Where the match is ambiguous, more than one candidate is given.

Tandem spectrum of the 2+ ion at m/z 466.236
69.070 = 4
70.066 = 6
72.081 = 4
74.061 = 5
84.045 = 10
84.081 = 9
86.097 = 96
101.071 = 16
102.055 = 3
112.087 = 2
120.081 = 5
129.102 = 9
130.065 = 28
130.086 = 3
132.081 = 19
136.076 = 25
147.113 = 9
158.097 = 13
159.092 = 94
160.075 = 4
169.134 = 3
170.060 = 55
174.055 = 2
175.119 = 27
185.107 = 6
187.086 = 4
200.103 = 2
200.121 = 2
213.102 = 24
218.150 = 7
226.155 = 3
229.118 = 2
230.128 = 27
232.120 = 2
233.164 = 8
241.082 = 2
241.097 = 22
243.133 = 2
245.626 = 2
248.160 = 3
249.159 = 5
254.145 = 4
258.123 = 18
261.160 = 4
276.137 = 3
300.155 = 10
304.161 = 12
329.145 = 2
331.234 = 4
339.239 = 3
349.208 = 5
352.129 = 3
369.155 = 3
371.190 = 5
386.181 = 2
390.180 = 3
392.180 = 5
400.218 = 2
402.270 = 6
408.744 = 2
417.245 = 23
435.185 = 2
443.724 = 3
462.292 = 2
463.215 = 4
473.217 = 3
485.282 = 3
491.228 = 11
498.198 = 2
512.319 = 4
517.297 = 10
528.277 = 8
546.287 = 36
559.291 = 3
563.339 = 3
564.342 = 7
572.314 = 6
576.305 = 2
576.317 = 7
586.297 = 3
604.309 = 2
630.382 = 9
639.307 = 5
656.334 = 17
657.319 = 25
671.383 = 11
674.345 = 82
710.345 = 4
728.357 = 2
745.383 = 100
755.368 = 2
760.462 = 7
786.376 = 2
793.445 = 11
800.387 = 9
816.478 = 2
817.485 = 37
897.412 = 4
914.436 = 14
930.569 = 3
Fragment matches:
175.119	y(1) +R
304.161	y(2) +E
417.245	y(3) +L
546.287	y(4) +E
674.345	y(5) +Q
745.383	y(6) +A
258.123	b(2) +WA
386.181	b(3) +Q
400.218	y(3)-NH3
528.277	y(4)-H2O
656.334	y(5)-H2O
657.319	y(5)-NH3
728.357	y(6)-NH3
369.155	b(3)-NH3
498.198	b(4)-NH3
230.128	a(2)
200.103	internal AQ
243.133	internal EL
329.145	internal AQE
371.190	internal QEL
84.045	E-H2O immonium
86.097	L/I immonium
101.071	Q immonium
102.055	E immonium
112.087	R-NH3 immonium
159.092	W immonium
Call: WAQELER - very high
Mods: none
Molecular formula: C41H62N12O13
Calculated monoisotopic mass: 930.4559 Da
Explained intensity: 53%
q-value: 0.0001
From protein: Uncharacterized protein (NVIE_004540, A0A060HGB8)
Protein positions: 59-65
Residues whose order the peaks leave open: none

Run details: The sample was obtained from Nitrososphaera viennensis EN76. Recorded for this sample: strain: EN76; material: membrane fraction; medium: freshwater medium with ammonium chloride and pyruvate; setting: continuous bioreactor culture; extract: n-dodecyl-beta-D-maltoside solubilised membrane proteins, gel bands. Proteolytic enzyme: trypsin. Instrument | Q Exactive HF. The software merged each recognised isotope cluster into one peak at charge 1.